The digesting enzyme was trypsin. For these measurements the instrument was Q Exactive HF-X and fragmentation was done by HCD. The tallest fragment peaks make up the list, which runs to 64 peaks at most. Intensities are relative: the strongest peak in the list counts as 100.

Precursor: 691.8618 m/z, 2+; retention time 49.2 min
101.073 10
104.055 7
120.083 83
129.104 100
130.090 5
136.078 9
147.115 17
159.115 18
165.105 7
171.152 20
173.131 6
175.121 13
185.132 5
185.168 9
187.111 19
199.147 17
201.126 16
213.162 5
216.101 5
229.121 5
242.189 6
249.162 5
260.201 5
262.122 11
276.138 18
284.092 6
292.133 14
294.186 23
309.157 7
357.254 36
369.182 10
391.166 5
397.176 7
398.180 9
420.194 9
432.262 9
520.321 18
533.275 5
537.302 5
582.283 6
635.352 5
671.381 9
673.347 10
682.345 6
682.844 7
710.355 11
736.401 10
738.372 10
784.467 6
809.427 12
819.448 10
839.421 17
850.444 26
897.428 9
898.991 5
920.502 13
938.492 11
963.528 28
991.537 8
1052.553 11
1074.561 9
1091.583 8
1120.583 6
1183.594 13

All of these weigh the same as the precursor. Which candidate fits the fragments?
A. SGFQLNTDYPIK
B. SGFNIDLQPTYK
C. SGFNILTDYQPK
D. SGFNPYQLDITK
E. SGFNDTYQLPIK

SGFQLNTDYPIK, candidate A. The number of matched b and y ions is 12 for A, 3 for B, 3 for C, 3 for D and 5 for E.

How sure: confident, 99%
Peak identities: Q immonium = 101.07 | F immonium = 120.08 | y1-H2O+ = 129.10 | y1-NH3+ = 130.09 | Y immonium = 136.08 | y1+ = 147.12 | y2-H2O+ = 242.19 | y2+ = 260.20 | b3+ = 292.13 | y3+ = 357.25 | b4+ = 420.19 | y4+ = 520.32 | b5+ = 533.28 | y5+ = 635.35 | y6+ = 736.40 | y7+ = 850.44 | y8+ = 963.53 | y9-NH3+ = 1074.56 | y9+ = 1091.58
Another precursor seems to contribute: FNEATGETLLMR (2+, m/z 691.35): y1+ = 175.12 | b2+ = 262.12 | b3+ = 391.17 | y7+ = 819.45 | y8+ = 920.50 | y9+ = 991.54 | y10+ = 1120.58